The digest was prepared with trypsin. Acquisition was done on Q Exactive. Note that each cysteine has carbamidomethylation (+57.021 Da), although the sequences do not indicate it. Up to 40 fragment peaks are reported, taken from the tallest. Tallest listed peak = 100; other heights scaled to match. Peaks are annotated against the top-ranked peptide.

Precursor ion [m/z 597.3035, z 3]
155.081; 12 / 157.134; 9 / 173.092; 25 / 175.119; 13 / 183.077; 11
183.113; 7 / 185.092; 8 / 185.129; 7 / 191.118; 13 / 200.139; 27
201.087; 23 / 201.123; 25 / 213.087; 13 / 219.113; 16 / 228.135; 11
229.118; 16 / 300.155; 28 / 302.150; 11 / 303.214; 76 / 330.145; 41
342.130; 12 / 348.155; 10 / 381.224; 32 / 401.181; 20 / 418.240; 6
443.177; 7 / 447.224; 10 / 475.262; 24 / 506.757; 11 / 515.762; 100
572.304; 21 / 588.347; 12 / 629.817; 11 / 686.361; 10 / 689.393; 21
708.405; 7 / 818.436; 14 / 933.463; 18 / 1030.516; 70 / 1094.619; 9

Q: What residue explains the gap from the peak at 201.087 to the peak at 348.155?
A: The difference is 147.068, which corresponds to phenylalanine (F), residue mass 147.068.

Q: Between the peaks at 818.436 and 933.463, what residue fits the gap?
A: With a residue mass of 115.027, aspartate (D) matches the gap of 115.027.

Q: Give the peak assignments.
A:
y1: 175.119
y2: 303.214
y3: 418.240
y4: 475.262
y5: 588.347
y6: 689.393
y7: 818.436
y8: 933.463
y9: 1030.516
y9++: 515.762
y10++: 572.304
y11++: 629.817
y12++: 686.361
b2: 201.087
b3: 348.155
y9-H2O++: 506.757
b2-H2O: 183.077
b3-H2O: 330.145
b4-H2O: 401.181
a2: 173.092
int(AL-CO): 157.134
int(PD-CO): 185.092
int(AL): 185.129
int(AF-CO): 191.118
int(LD-CO): 201.123
int(PD): 213.087
int(AF): 219.113
int(LD): 229.118
int(ALD): 300.155
int(PDE): 342.130
int(PDET): 443.177
int(FALD): 447.224

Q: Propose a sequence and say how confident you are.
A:
1) EAFALDLPDETIGDKR: high, 99%

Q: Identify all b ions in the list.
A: b2 and b3.

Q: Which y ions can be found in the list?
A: y1, y2, y3, y4, y5, y6, y7, y8, y9, y10, y11 and y12.

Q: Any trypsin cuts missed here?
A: After K15; 1 in total.

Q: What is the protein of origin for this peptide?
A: Flagellar motor protein MotA (F7D13_11025, A0ABX6EIL8, Methylocystis rosea), residues 72 to 87.